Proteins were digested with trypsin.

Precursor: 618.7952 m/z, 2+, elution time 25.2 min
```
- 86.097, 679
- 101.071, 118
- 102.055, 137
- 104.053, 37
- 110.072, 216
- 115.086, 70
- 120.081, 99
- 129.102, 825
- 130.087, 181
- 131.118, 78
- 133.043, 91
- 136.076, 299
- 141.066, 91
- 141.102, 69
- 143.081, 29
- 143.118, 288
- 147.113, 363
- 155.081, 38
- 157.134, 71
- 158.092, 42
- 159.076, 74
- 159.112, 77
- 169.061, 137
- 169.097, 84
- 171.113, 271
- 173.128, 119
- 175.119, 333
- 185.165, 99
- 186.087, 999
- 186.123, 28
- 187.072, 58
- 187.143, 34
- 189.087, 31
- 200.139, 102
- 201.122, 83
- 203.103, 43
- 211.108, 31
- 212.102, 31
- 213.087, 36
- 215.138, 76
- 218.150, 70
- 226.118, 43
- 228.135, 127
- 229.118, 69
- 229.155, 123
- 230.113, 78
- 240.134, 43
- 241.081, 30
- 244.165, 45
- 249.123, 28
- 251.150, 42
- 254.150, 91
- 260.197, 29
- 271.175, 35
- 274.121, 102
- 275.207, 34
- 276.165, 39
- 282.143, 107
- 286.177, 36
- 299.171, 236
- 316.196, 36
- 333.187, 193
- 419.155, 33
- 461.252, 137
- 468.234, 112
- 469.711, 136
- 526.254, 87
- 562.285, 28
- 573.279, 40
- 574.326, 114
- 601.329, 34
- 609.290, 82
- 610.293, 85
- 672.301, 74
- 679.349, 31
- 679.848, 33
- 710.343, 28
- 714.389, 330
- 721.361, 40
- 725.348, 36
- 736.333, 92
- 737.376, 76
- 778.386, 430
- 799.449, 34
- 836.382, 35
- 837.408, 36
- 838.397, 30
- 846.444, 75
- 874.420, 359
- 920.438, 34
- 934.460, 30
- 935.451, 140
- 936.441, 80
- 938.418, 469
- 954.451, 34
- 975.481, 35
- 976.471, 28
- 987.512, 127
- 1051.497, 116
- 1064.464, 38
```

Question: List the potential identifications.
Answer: ANIC[Carbamidomethyl]GM[Oxidation]IQGTR
Probability: 99%

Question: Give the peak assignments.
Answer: 86.097 -> L/I immonium; 101.071 -> Q immonium; 104.053 -> M immonium; 133.043 -> C(cam) immonium; 158.092 -> a2; 169.061 -> b2-NH3; 175.119 -> y1; 186.087 -> b2; 271.175 -> a3; 276.165 -> y2; 282.143 -> b3-NH3; 299.171 -> b3; 333.187 -> y3; 469.711 -> y8++; 526.254 -> y9++; 574.326 -> y5; 714.389 -> y7-CH4SO; 721.361 -> y6; 778.386 -> y7; 874.420 -> y8-CH4SO; 938.418 -> y8; 1051.497 -> y9

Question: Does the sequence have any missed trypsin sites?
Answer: Zero.